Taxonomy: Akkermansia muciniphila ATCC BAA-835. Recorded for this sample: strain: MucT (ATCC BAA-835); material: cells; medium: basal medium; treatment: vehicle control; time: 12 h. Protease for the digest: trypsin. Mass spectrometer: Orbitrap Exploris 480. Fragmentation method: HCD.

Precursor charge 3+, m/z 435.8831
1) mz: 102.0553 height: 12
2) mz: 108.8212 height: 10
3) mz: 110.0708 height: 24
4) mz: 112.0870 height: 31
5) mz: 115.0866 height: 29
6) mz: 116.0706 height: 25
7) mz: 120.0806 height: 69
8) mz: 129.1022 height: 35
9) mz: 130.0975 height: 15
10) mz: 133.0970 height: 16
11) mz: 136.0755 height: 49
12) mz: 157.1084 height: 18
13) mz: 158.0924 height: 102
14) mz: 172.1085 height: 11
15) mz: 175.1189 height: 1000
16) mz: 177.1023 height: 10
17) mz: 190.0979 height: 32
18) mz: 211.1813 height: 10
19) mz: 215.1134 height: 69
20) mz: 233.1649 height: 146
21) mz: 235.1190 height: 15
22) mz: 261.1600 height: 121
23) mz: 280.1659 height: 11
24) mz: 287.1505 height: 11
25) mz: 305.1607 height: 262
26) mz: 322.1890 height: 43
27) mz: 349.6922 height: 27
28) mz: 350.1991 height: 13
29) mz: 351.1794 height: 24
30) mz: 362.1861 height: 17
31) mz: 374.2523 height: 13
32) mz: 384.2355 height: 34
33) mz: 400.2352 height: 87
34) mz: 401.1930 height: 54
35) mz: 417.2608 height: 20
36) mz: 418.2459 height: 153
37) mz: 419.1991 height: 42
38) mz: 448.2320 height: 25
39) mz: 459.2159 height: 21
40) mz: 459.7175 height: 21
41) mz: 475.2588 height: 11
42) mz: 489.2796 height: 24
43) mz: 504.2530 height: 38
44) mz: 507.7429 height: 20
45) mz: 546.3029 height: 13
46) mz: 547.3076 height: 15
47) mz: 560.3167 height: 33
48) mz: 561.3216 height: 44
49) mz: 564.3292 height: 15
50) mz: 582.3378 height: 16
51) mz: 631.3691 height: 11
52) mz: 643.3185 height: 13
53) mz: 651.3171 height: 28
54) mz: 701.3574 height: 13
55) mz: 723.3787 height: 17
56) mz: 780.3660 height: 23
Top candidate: KYPHEFSGGQR [99%]
Modifications: none
Elemental formula: C58H84N18O17
Bond coverage: 6 of 10
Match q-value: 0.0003
Protein's organism: Akkermansia muciniphila
Observed mass: 1304.627 Da
Residues whose order the peaks leave open: K1-Y2, S7-Q10
Assignments:
102.0553,imm. E
110.0708,imm. H
112.0870,imm. R-NH3
120.0806,imm. F
136.0755,imm. Y
157.1084,y1-H2O
158.0924,y1-NH3
175.1189,y1
235.1190,int PH
459.2159,y8^2
459.7175,y8^2 13C
504.2530,y5
507.7429,y9^2
651.3171,y6
780.3660,y7